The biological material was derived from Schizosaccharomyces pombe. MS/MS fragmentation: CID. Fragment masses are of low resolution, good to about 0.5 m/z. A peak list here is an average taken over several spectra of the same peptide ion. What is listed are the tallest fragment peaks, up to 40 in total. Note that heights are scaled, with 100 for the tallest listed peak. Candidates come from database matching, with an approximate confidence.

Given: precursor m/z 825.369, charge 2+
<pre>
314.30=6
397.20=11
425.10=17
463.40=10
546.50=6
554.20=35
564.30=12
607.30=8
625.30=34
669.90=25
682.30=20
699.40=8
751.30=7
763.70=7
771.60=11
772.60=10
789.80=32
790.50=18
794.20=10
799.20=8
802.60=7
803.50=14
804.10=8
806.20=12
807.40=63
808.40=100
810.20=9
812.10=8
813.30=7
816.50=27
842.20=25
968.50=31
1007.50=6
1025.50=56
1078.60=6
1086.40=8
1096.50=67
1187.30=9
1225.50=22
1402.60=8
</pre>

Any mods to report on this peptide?
Yes, record cyclised carbamidomethylation on C1 and carbamidomethylation on C8.

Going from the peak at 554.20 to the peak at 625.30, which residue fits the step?
Delta = 71.10; match: alanine (A) (residue mass 71.04).

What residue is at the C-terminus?
K, that is, lysine.

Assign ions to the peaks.
463.40 (y4+), 564.30 (y5+ +T), 808.40 (y7+ +PF), 968.50 (y8+ +C(+57.02)), 1025.50 (y9+ +G), 1096.50 (y10+ +A), 1225.50 (y11+ +E), 669.90 (y12++ +L), 425.10 (b4+), 554.20 (b5+ +E), 625.30 (b6+ +A), 682.30 (b7+ +G), 842.20 (b8+ +C(+57.02)), 1086.40 (b10+ +PF), 1402.60 (b13+ +TNT), 790.50 (y7-H2O+), 1007.50 (y9-H2O+), 1078.60 (y10-H2O+), 607.30 (b6-H2O+), 397.20 (a4+), 816.50 (p-H2O++)

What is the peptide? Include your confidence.
C(+39.99)PALEAGC(+57.02)PFTNTTK
Probability: 0.99

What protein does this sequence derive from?
Reticulon-like protein 1 (rtn1, P53694), residues 102 to 116.

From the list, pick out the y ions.
y4, y5, y7, y8, y9, y10, y11 and y12.

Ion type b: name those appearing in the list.
b4, b5, b6, b7, b8, b10 and b13.